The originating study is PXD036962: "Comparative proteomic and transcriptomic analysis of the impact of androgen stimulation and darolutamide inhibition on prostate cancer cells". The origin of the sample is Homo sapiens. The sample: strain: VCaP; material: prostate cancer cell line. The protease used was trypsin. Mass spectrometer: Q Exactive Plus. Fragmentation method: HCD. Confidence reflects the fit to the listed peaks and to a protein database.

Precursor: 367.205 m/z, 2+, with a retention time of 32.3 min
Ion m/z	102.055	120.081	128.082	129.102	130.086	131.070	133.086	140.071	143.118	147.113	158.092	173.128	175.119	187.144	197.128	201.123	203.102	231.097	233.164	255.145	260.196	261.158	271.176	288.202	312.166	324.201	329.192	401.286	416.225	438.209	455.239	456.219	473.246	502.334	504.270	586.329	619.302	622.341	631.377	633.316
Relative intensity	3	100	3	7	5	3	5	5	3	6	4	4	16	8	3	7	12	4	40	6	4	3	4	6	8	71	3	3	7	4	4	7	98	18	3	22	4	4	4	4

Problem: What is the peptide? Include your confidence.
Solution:
* FLGSGPR	0.99

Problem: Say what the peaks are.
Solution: immonium F (120.081); y1-NH3 (158.092); y1 (175.119); a2 (233.164); y2-NH3 (255.145); b2 (261.158); y3-NH3 (312.166); y3 (329.192); y4 (416.225); y5-H2O (455.239); y5-NH3 (456.219); y5 (473.246); y6 (586.329)